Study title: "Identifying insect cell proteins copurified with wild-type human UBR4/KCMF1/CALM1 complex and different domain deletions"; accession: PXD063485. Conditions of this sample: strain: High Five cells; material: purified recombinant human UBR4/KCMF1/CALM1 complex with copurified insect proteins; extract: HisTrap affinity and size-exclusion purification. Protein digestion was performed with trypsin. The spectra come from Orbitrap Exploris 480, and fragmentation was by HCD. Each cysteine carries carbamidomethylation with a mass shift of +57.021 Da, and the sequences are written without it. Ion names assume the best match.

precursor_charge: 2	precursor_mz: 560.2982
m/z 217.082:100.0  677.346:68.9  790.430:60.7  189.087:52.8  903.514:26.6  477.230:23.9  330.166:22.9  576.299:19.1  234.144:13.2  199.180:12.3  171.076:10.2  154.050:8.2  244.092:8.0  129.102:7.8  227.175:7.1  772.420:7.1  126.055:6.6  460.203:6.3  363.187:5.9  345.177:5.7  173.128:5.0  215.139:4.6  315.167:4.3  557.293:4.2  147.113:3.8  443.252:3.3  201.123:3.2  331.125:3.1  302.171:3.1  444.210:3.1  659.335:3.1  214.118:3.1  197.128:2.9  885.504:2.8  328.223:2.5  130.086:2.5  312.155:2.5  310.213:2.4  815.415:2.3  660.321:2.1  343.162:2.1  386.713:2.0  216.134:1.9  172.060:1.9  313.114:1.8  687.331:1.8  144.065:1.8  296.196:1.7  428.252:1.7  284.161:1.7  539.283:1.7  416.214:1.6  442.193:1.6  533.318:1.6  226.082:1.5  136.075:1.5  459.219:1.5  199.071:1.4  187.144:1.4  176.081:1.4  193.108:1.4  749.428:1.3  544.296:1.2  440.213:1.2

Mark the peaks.
y(1)-H2O at 129.102 | y(1)-NH3 at 130.086 | y(1) at 147.113 | int TV-CO at 173.128 | int LT-CO at 187.144 | a(2) at 189.087 | int LT-H2O at 197.128 | b(2)-H2O at 199.071 | int IL-CO at 199.180 | int TV at 201.123 | int VN at 214.118 | int LT at 215.139 | y(2)-H2O at 216.134 | b(2) at 217.082 | int NE-H2O at 226.082 | int IL at 227.175 | y(2) at 234.144 | int NE at 244.092 | a(3) at 302.171 | int ILT-H2O at 310.213 | b(3)-H2O at 312.155 | int NES-H2O at 313.114 | int TVN at 315.167 | int ILT at 328.223 | b(3) at 330.166 | int NES at 331.125 | int VNE at 343.162 | y(3)-H2O at 345.177 | y(3) at 363.187 | y(7)-H2O++ at 386.713 | int LTVN at 428.252 | b(4) at 443.252 | int TVNE at 444.210 | y(4)-H2O at 459.219 | y(4)-NH3 at 460.203 | y(4) at 477.230 | b(5) at 544.296 | y(5) at 576.299 | y(6)-H2O at 659.335 | y(6)-NH3 at 660.321 | y(6) at 677.346 | y(7)-H2O at 772.420 | y(7) at 790.430 | y(8)-H2O at 885.504 | y(8) at 903.514

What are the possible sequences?
SEILTVNESK (confident, 99%)

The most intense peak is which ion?
mz=217.082; ion=b(2); description=the first 2 residues (SE), charge 1+

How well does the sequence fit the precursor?
Compared with the calculated m/z (560.2982), the error amounts to -0.1 ppm.

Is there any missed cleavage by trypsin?
It has none.